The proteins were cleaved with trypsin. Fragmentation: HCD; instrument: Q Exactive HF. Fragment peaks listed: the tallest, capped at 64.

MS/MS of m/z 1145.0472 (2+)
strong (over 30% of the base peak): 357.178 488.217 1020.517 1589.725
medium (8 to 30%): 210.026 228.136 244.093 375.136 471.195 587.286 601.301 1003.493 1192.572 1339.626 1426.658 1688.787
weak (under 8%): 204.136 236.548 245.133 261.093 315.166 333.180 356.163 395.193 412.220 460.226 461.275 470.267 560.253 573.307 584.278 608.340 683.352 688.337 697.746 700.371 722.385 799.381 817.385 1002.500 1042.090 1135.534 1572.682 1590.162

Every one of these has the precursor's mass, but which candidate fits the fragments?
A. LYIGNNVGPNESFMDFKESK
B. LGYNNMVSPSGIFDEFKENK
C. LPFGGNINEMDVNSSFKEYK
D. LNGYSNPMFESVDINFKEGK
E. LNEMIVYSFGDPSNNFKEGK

E, i.e. LNEMIVYSFGDPSNNFKEGK.

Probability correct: 99%
Annotation: 204.136 = y2; 228.136 = b2; 244.093 = int. NE; 245.133 = int. MI; 261.093 = int. EM; 315.166 = y3-H2O; 333.180 = y3; 357.178 = b3; 375.136 = int. NEM; 460.226 = a4; 461.275 = y4; 471.195 = b4-NH3; 488.217 = b4; 573.307 = a5; 584.278 = b5-NH3; 601.301 = b5; 608.340 = y5; 683.352 = b6-NH3; 700.371 = b6; 722.385 = y6; 1002.500 = y9-H2O; 1003.493 = y9-NH3; 1020.517 = y9; 1135.534 = y10; 1192.572 = y11; 1339.626 = y12; 1426.658 = y13; 1572.682 = y14-NH3; 1589.725 = y14; 1688.787 = y15